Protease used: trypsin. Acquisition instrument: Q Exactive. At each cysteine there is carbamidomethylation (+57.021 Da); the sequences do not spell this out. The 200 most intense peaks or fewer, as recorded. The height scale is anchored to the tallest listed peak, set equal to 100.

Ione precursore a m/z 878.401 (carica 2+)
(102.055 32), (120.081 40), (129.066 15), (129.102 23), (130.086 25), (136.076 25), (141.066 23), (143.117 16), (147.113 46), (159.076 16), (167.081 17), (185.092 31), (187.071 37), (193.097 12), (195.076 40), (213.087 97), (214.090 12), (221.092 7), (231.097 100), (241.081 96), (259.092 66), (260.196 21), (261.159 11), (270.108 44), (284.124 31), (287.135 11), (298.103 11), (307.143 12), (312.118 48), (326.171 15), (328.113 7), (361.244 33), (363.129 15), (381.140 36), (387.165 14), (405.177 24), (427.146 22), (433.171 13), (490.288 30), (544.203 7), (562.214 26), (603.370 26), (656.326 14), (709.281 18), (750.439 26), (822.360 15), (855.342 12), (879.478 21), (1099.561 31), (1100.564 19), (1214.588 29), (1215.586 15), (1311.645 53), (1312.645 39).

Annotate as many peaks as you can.
102.055 [a1]; 120.081 [imm. F]; 129.102 [y1-H2O]; 130.086 [y1-NH3]; 136.076 [imm. Y]; 147.113 [y1]; 159.076 [internal-AD-CO]; 185.092 [internal-DP-CO]; 187.071 [internal-AD]; 193.097 [internal-GY-CO]; 213.087 [internal-DP]; 214.090 [internal-DP isotope]; 221.092 [internal-GY]; 231.097 [a2]; 241.081 [b2-H2O]; 259.092 [b2]; 260.196 [y2]; 261.159 [internal-FL]; 270.108 [internal-PDG]; 284.124 [internal-ADP]; 312.118 [b3-H2O]; 328.113 [internal-DPD]; 361.244 [y3]; 427.146 [b4-H2O]; 433.171 [internal-PDGY]; 490.288 [y4]; 562.214 [internal-PDGYE]; 603.370 [y5]; 656.326 [y11²⁺]; 709.281 [internal-PDGYEF]; 750.439 [y6]; 1099.561 [y9]; 1100.564 [y9 isotope]; 1214.588 [y10]; 1215.586 [y10 isotope]; 1311.645 [y11]; 1312.645 [y11 isotope]

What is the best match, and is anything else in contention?
#1 EEADPDGYEFLETLK	0.99